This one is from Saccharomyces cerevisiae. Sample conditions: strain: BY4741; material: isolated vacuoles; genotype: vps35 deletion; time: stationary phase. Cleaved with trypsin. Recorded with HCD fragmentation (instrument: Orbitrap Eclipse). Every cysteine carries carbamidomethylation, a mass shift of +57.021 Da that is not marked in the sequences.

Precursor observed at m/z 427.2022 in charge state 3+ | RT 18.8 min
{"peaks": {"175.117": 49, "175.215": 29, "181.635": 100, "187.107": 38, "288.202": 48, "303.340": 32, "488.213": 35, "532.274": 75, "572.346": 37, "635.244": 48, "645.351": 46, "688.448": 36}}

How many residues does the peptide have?
Peptide length = 10 residues.

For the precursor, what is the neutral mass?
1278.585 Da, calculated as (m/z − 1.00728) × 3.

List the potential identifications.
1. DRDTM[+15.9949]IDELR (99%)

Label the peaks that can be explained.
532.27 = y4, 175.12 = y1, 635.24 = b5, 288.20 = y2, 645.35 = y5, 488.21 = b4